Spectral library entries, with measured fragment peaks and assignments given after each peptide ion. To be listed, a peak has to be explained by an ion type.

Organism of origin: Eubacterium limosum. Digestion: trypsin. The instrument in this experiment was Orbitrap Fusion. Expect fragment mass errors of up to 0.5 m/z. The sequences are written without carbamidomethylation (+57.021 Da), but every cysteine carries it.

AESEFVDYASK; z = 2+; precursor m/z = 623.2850
201.1 7 b2
234.3 5 y2
399.3 10 b4-H2O
417.3 4 b4
450.3 4 y4-H2O
468.3 7 y4
523.3 10 y9^2+
546.3 8 b5-H2O
564.2 5 b5
583.3 21 y5
587.9 39 y10^2+
614.4 100 precursor-H2O^2+
635.3 4 a6
645.2 11 b6-H2O
646.2 5 b6-H2O iso1
663.4 4 b6
664.5 10 y6-H2O
682.3 19 y6
760.2 4 b7-H2O
778.5 6 b7
829.4 33 y7
830.3 14 y7 iso1
1012.4 4 b9
1045.6 70 y9
1046.6 28 y9 iso1
Match probability: 99%

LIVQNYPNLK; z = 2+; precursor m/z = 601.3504
199.2 18 a2
227.2 28 b2
326.3 8 b3
454.4 13 b4
471.3 68 y4
472.3 15 y4 iso1
488.5 100 y8^2+
551.3 8 b5-NH3
568.4 13 b5
592.2 22 precursor-H2O^2+
634.3 26 y5
731.4 26 b6 or y6-NH3
748.4 47 y6
749.3 19 y6 iso1
859.5 6 y7-NH3
876.5 43 y7
877.6 15 y7 iso1
975.6 82 y8
976.6 44 y8 iso1
1055.6 12 b9
1056.7 8 b9 iso1
Match probability: 99%

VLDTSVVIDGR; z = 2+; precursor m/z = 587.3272
185.2 7 a2
213.1 17 b2
232.2 19 y2
328.2 10 b3
347.2 42 y3
429.3 16 b4
460.3 55 y4
461.3 9 y4 iso1
498.3 13 b5-H2O
516.3 20 b5
517.3 7 b5 iso1
559.3 100 y5
578.3 91 precursor-H2O^2+
597.4 27 b6-H2O
615.4 46 b6
616.4 10 b6 iso1
658.4 44 y6
659.4 14 y6 iso1
696.3 12 b7-H2O
714.5 35 b7
715.5 10 b7 iso1
745.5 26 y7
746.5 15 y7 iso1
809.5 13 b8-H2O
827.5 24 b8
828.6 9 b8 iso1
846.5 17 y8
847.5 7 y8 iso1
942.5 17 b9
943.6 11 b9 iso1
961.5 76 y9
962.5 32 y9 iso1
Match probability: 99%